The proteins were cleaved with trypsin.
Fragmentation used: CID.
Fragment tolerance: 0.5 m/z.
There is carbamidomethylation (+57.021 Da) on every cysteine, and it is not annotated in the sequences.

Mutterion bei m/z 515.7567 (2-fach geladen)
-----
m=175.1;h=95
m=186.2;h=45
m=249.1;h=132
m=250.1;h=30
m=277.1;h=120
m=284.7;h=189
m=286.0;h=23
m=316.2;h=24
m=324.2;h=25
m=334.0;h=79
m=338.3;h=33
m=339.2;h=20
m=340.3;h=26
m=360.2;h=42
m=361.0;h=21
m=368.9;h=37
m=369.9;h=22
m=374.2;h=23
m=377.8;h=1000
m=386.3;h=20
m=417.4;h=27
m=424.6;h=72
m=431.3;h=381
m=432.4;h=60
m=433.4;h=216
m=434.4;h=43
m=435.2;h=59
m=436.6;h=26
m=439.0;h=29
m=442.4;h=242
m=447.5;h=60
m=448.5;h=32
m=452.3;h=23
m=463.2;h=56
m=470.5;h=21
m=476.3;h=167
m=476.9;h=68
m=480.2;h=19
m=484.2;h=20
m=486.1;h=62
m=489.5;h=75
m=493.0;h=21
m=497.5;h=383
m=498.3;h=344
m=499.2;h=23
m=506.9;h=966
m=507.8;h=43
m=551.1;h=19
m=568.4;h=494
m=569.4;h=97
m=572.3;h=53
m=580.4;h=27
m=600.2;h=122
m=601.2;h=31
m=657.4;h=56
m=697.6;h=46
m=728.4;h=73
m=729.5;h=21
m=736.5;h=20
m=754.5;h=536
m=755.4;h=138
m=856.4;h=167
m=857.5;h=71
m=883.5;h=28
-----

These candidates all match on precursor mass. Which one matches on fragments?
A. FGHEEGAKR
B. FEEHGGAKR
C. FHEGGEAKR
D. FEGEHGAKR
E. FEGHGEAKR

Option D: FEGEHGAKR.

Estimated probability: 99%
Identified fragments: 175.1 is y1 +R | 374.2 is y3 +AK | 431.3 is y4 +G | 568.4 is y5 +H | 284.7 is y5^2+ | 754.5 is y7 +GE | 377.8 is y7^2+ | 883.5 is y8 +E | 442.4 is y8^2+ | 277.1 is b2 +FE | 463.2 is b4 +GE | 600.2 is b5 +H | 657.4 is b6 +G | 728.4 is b7 +A | 856.4 is b8 +K | 433.4 is y8-H2O^2+ | 316.2 is b3-H2O | 249.1 is a2 | 435.2 is a4 | 572.3 is a5 | 506.9 is p-H2O^2+ | 432.4 is y4 M+1 | 569.4 is y5 M+1 | 601.2 is b5 M+1 | 729.5 is b7 M+1 | 755.4 is y7 M+1 | 857.5 is b8 M+1